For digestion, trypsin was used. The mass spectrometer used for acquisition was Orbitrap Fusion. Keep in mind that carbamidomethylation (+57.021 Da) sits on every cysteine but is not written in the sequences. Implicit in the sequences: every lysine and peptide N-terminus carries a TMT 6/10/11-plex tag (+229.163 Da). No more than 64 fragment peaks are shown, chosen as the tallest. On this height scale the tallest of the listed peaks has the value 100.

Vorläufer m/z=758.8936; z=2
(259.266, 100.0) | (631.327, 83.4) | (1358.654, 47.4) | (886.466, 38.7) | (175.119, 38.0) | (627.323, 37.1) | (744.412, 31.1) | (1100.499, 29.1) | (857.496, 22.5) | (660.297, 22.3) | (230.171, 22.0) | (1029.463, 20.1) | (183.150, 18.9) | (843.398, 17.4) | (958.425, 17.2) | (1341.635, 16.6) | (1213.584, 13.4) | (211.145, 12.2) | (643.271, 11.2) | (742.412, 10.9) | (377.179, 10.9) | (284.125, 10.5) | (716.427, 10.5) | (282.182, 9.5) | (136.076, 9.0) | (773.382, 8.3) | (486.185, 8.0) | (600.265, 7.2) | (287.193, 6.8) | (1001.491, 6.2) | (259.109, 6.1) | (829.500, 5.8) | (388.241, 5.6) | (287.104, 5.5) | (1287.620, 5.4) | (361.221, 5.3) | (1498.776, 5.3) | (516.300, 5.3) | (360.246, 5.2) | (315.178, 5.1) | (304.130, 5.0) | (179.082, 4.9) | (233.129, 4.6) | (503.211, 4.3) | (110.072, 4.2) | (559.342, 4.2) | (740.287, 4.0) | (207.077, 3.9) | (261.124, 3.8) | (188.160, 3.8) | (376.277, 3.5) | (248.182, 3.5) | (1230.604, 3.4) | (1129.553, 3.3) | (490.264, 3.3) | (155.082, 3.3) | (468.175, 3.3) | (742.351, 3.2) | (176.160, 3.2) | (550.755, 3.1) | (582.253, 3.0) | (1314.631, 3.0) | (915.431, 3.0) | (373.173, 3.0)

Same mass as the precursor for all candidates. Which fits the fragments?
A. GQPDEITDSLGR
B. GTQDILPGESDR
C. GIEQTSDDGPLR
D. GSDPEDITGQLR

The peptide is GTQDILPGESDR (B). For the b and y ions, the match counts are 4 for A, 14 for B, 3 for C and 3 for D.

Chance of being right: 99%
Peak labels: b4 (631.327) | y8 (886.466) | y1 (175.119) | b5 (744.412) | b6 (857.496) | y6 (660.297) | cleaved tag (230.171) | y11-NH3 (1213.584) | y6-NH3 (643.271) | y3 (377.179) | internal PGE (284.125) | y7 (773.382) | internal PGESD (486.185) | b1 (287.193) | y9 (1001.491) | a6 (829.500) | b2 (388.241) | b3 (516.300) | a2 (360.246) | y11 (1230.604) | y10 (1129.553)